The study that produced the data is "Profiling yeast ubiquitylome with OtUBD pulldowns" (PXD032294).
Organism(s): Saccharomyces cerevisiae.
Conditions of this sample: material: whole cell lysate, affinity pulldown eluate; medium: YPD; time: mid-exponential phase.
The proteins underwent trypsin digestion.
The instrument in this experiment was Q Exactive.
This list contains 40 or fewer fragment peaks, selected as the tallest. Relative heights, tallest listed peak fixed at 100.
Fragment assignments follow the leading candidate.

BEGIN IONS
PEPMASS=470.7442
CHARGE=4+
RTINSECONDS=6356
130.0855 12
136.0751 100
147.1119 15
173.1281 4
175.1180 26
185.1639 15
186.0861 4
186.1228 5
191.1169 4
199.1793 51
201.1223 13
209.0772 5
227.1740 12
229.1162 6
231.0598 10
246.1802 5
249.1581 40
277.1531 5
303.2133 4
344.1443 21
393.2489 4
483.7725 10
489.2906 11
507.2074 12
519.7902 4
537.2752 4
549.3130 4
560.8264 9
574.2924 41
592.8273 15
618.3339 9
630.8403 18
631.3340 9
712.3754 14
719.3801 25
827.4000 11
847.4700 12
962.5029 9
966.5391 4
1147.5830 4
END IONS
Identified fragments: {"136.0751": "immonium Y", "199.1793": "internal-LL-CO", "574.2924": "y9^2", "249.1581": "a2", "175.1180": "y1", "719.3801": "y5", "344.1443": "internal-LDD", "630.8403": "y10^2", "201.1223": "internal-LD-CO", "847.4700": "y6", "507.2074": "b4", "227.1740": "internal-LL", "489.2906": "y3", "231.0598": "internal-DD", "618.3339": "y4", "962.5029": "y7", "229.1162": "internal-LD", "277.1531": "b2", "303.2133": "y2", "186.0861": "internal-GQ", "1147.5830": "y9", "537.2752": "y8-NH3^2"}
Potential peptides:
- YLDDLLGQDKTEWKR (prob. 99%)
Theoretical neutral mass: 1878.9476 Da
Cleavages seen: 11 of 14
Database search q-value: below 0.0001
Observed mass: 1878.948 Da